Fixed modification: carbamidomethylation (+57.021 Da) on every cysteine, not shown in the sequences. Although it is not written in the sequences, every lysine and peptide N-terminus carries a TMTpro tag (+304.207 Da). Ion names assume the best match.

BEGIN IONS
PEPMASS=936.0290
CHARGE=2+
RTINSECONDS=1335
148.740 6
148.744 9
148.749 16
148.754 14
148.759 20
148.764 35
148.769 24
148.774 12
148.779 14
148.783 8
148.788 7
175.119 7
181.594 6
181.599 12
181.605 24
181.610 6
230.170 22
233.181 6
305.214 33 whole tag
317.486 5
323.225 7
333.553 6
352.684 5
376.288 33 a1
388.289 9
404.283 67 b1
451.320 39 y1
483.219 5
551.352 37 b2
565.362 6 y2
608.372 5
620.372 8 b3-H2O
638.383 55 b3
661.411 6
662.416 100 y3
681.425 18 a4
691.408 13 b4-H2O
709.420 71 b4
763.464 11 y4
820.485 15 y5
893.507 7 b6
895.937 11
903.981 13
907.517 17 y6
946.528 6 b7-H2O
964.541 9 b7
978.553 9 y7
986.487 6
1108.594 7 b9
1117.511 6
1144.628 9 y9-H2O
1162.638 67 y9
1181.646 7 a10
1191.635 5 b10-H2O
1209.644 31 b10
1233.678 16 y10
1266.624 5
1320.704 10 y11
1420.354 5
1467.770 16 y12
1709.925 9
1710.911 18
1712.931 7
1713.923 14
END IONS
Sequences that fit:
* VFSAPSASGTPNK [very strong, 99%]
Modified residues: only the fixed ones | Formula: C71[13C]14H137N17[15N]4O25 | Calculated monoisotopic mass: 1870.0446 Da | Error: -0.6 ppm | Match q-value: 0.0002 | Measured neutral mass: 1870.043 Da | Residues whose order the peaks leave open: P5-S6

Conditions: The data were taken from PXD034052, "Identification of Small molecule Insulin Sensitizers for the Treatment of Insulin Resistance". Species of origin: Mus musculus. The sample: multiplex: pooled TMTpro-16plex channels of mixed experimental conditions. The proteins had been digested by trypsin. For these measurements the instrument was Orbitrap Eclipse and fragmentation was done by HCD.